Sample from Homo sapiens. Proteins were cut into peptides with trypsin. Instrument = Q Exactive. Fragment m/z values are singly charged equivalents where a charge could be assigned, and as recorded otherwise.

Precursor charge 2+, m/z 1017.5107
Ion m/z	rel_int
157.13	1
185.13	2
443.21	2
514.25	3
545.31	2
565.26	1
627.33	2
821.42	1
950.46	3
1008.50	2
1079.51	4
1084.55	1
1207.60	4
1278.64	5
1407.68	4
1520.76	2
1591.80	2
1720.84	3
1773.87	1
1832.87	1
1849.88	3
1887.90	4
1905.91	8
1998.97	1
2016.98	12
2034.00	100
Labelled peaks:
- y4+, 545.31
- y6+, 821.42
- y7+, 950.46
- y8+, 1079.51
- y9+, 1207.60
- y10+, 1278.64
- y11+, 1407.68
- y12+, 1520.76
- y13+, 1591.80
- y14+, 1720.84
- y15+, 1849.88
- b2+, 185.13
- b4+, 443.21
- b5+, 514.25
- b6+, 627.33
- b10+, 1084.55
- b15+, 1773.87
- b16+, 1887.90
- y15-NH3+, 1832.87
- a2+, 157.13
- precursor-H2O++, 1008.50
- precursor+, 2034.00
Candidate: ALEEALEAKEEFERQNK - 99%
Chemical formula: C87H140N24O32
Precursor error: +0.1 ppm
Explained intensity: 87%
Bonds covered: 13 of 16
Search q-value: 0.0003
Organism: Homo sapiens
Order not fixed by the main ion series: A1-L2, F12-E13, R14-Q15